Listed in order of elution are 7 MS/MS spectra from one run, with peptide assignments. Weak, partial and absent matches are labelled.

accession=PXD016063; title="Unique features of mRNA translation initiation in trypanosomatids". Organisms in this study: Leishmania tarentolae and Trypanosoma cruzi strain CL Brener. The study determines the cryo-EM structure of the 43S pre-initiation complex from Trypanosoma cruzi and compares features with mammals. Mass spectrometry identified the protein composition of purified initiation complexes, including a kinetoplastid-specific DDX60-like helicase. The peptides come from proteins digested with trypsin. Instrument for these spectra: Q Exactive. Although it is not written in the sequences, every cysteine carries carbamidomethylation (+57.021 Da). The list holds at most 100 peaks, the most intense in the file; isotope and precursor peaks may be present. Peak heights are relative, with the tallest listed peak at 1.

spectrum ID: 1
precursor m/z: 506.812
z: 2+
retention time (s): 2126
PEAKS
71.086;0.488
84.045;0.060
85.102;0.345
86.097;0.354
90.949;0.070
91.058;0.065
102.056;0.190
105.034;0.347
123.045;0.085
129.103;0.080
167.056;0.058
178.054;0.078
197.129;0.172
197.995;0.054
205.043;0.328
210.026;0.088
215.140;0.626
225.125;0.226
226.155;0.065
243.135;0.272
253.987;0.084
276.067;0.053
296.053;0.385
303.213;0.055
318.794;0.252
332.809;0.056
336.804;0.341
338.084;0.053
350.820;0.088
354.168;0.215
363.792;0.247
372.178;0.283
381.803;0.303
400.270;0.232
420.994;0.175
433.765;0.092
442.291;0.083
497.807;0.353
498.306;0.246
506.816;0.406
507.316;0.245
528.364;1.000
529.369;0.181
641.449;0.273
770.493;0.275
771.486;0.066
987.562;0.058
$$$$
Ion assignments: E-H2O immonium = 84.05, L/I immonium = 86.10, a1+ = 102.06, y1-H2O+ = 129.10, a2+ = 215.14, b2-H2O+ = 225.13, internal PK = 226.16, b2+ = 243.14, y2+ = 303.21, b3-H2O+ = 354.17, b3+ = 372.18, b7++ = 433.77, y7++ = 442.29, prec-H2O++ = 497.81, prec-H2O++ 13C = 498.31, prec++ = 506.82, prec++ 13C = 507.32, y4+ = 528.36, y4+ 13C = 529.37, y5+ = 641.45, y6+ = 770.49
Candidate peptides:
- ELEIPKRK, probability 99%
Calculated mass: 1011.6077 Da; Bond coverage: 6 of 7; Residues the ladder does not order: P5-K6

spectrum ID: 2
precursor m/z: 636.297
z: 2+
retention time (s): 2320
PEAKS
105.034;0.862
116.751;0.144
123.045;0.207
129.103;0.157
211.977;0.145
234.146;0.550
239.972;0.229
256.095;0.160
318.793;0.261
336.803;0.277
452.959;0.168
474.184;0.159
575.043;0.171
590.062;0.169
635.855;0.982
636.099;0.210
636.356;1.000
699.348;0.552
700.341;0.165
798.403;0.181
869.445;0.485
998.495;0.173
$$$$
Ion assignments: y1-H2O+ = 129.10, y2+ = 234.15, b3-H2O+ = 256.10, b5+ = 474.18, y7+ = 699.35, y8+ = 798.40, y9+ = 869.45, y10+ = 998.50
Candidate peptides:
- DSAEAVAHAADSK, probability 90%
Calculated mass: 1270.5790 Da; Bond coverage: 5 of 12; Residues the ladder does not order: D1-A3, A7-D11, S12-K13

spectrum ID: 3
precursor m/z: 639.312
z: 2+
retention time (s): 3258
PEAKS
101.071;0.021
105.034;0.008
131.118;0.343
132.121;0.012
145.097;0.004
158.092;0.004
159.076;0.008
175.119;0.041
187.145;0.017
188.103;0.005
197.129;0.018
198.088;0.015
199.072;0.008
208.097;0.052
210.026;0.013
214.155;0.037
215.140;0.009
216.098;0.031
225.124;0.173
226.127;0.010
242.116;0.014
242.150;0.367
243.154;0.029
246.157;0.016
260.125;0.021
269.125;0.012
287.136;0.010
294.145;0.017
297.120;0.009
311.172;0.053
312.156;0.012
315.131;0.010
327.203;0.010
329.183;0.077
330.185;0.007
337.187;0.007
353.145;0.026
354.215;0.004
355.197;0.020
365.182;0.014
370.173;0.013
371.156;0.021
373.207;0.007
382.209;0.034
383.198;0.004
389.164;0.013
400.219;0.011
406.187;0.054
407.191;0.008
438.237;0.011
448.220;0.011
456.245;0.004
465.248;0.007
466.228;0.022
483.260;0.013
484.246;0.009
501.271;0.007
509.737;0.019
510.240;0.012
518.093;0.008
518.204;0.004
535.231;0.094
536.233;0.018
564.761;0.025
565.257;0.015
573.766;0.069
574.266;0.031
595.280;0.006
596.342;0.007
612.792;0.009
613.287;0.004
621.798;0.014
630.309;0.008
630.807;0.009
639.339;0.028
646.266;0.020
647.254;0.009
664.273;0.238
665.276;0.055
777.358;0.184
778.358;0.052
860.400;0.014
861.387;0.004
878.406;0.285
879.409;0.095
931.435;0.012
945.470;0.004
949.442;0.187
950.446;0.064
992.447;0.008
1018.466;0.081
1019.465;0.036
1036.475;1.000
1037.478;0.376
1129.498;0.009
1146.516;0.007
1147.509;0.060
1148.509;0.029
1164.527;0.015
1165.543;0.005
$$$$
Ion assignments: Q immonium = 101.07, y1-NH3+ = 158.09, internal SA = 159.08, y1+ = 175.12, internal TI-CO = 187.15, internal QS-CO = 188.10, internal TI-H2O = 197.13, internal QS-H2O = 198.09, a2+ = 214.16, internal TI = 215.14, internal QS = 216.10, b2-NH3+ = 225.12, b2-NH3+ 13C = 226.13, internal SAT-H2O = 242.12, b2+ = 242.15, b2+ 13C = 243.15, y2+ = 246.16, internal SAT = 260.13, internal QSA-H2O = 269.13, internal QSA = 287.14, b3-H2O+ = 311.17, b3-NH3+ = 312.16, b3+ = 329.18, b3+ 13C = 330.19, internal SATI = 373.21, b4-H2O+ = 382.21, y3-NH3+ = 389.16, b4+ = 400.22, y3+ = 406.19, y3+ 13C = 407.19, b5-H2O+ = 483.26, b5-NH3+ = 484.25, b5+ = 501.27, y9-H2O++ = 509.74, y9-H2O++ 13C = 510.24, y4-NH3+ = 518.20, y4+ = 535.23, y4+ 13C = 536.23, y10-H2O++ = 573.77, y10-H2O++ 13C = 574.27, b6-H2O+ = 596.34, prec-H2O++ = 630.31, prec-H2O++ 13C = 630.81, y5-H2O+ = 646.27, y5+ = 664.27, y5+ 13C = 665.28, y6+ = 777.36, y6+ 13C = 778.36, y7-H2O+ = 860.40, y7+ = 878.41, y7+ 13C = 879.41, y8-H2O+ = 931.44, y8+ = 949.44, y8+ 13C = 950.45, y9-H2O+ = 1018.47, y9-H2O+ 13C = 1019.47, y9+ = 1036.48, y9+ 13C = 1037.48, y10-H2O+ = 1146.52, y10-NH3+ = 1147.51, y10-NH3+ 13C = 1148.51, y10+ = 1164.53
Candidate peptides:
- LQSATIEECAR, probability 99%
Calculated mass: 1276.6082 Da; Bond coverage: 10 of 10; Species: Trypanosoma cruzi; Residues the ladder does not order: none

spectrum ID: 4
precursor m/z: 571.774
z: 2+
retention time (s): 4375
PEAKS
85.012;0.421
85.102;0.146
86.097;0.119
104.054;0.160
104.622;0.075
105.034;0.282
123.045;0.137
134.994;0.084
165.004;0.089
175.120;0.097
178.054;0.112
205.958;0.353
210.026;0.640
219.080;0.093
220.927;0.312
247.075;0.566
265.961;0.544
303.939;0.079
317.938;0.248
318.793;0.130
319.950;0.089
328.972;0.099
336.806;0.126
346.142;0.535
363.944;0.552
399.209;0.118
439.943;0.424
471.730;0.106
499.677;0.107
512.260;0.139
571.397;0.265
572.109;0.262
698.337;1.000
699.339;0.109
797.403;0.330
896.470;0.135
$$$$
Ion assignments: M immonium = 104.05, y1+ = 175.12, a2+ = 219.08, b2+ = 247.08, b3+ = 346.14, y6++ = 399.21, y4+ = 512.26, y5+ = 698.34, y5+ 13C = 699.34, y6+ = 797.40, y7+ = 896.47
Candidate peptides:
- MDVVWEHAR, probability 99%
Calculated mass: 1141.5339 Da; Bond coverage: 5 of 8; Residues the ladder does not order: M1-D2, E6-A8

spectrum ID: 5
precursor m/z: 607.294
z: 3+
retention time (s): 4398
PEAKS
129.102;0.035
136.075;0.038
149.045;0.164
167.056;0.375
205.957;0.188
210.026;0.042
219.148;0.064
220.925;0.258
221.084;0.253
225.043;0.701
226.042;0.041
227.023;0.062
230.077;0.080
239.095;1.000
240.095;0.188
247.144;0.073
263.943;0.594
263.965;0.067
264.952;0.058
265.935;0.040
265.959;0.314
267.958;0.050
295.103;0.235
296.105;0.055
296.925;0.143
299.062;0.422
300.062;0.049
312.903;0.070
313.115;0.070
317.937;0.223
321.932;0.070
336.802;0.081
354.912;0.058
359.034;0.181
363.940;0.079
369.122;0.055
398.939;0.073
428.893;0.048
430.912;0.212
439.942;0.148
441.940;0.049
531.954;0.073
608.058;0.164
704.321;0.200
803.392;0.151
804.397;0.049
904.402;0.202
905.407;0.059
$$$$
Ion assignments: y1-H2O+ = 129.10, y6+ = 704.32, y7+ = 803.39, y7+ 13C = 804.40, b7+ = 904.40, b7+ 13C = 905.41
Candidate peptides:
- KPCQFDQIVDAQNEK, probability 60%
- anything else, probability 40%

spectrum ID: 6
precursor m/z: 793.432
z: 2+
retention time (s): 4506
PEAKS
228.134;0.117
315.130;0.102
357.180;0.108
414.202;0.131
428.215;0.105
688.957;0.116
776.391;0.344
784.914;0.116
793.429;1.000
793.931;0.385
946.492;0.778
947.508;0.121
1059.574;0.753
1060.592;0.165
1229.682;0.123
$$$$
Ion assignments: b2+ = 228.13, internal NEA = 315.13, b3+ = 357.18, y3-H2O+ = 414.20, b4+ = 428.22, y6+ = 776.39, prec-NH3++ = 784.91, prec++ = 793.43, prec++ 13C = 793.93, y8+ = 946.49, y9+ = 1059.57, y11+ = 1229.68
Candidate peptides:
- INEAVLGLSKEEQR, probability 90%
Calculated mass: 1584.8471 Da; Bond coverage: 6 of 13; Residues the ladder does not order: I1-N2, G7-L8, S9-R14

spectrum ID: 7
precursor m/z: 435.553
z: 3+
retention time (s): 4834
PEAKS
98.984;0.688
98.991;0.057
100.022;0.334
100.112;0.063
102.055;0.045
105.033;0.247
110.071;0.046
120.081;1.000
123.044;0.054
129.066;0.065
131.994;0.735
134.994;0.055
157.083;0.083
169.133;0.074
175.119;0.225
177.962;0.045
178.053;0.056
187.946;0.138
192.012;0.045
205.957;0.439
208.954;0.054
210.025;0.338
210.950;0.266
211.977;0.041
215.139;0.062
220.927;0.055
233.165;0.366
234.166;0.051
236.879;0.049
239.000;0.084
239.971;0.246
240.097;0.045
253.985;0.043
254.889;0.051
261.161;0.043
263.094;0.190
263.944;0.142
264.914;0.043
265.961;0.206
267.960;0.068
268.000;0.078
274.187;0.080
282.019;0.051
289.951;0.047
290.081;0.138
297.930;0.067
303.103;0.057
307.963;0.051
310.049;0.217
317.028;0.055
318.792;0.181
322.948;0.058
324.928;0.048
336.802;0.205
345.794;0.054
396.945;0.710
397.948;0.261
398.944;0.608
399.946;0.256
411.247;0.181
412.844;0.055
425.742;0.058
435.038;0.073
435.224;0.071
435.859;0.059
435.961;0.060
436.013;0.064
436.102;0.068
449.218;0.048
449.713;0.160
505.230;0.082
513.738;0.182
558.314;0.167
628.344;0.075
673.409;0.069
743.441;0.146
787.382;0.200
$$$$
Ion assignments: E immonium = 102.06, H immonium = 110.07, F immonium = 120.08, y1+ = 175.12, a2+ = 233.17, a2+ 13C = 234.17, b2+ = 261.16, y2+ = 274.19, y3+ = 411.25, y7-H2O++ = 449.22, y7-NH3++ = 449.71, y8-H2O++ = 513.74, y4+ = 558.31, y6+ = 787.38
Candidate peptides:
- FLEQNDFHVR, probability 98%
Calculated mass: 1303.6309 Da; Bond coverage: 6 of 9; Species: Trypanosoma cruzi; Residues the ladder does not order: F1-L2, E3-Q4, N5-D6